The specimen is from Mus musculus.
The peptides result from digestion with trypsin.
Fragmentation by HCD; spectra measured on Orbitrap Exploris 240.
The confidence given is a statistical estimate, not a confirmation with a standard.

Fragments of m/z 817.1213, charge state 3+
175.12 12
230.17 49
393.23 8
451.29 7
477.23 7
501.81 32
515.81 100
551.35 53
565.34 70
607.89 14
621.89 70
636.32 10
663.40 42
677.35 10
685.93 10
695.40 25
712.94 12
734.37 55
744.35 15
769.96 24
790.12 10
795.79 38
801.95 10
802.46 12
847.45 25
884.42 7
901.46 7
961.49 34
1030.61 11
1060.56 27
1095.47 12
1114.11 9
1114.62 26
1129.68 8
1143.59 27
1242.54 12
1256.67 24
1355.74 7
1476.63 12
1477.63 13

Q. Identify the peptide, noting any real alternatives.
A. (+229.16)-LSK(+229.16)NEVLM(+15.99)VNIGSLSTGGR
ID confidence: very strong, 99%

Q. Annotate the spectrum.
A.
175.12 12 y1+
230.17 49 intact tag
393.23 8 none
451.29 7 b4++
477.23 7 y5+
501.81 32 none
515.81 100 b5++
551.35 53 none
565.34 70 b6++
607.89 14 none
621.89 70 b7++
636.32 10 none
663.40 42 none
677.35 10 y7+
685.93 10 none
695.40 25 b8++
712.94 12 none
734.37 55 y8+
744.35 15 none
769.96 24 none
790.12 10 none
795.79 38 precursor-CH4SO+++
801.95 10 b10++
802.46 12 b10++ 13C
847.45 25 y9+
884.42 7 none
901.46 7 none
961.49 34 y10+
1030.61 11 b5+
1060.56 27 y11+
1095.47 12 none
1114.11 9 none
1114.62 26 none
1129.68 8 b6+
1143.59 27 y12-CH4SO+
1242.54 12 none
1256.67 24 y13-CH4SO+
1355.74 7 y14-CH4SO+
1476.63 12 none
1477.63 13 none

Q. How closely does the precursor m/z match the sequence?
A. Theoretical m/z 817.1331; mass error -14.5 ppm.

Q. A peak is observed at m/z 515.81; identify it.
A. The peak at m/z 515.81 comes from b5++, that is, the first 5 residues (LSKNE), charge 2+.

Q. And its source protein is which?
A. Eukaryotic translation initiation factor 2 subunit 3, X-linked (Eif2s3x, Q9Z0N1), residues 398 to 416; the same sequence is also encoded elsewhere (other genes: 1).

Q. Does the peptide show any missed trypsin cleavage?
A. Number missed: 1, directly after K3.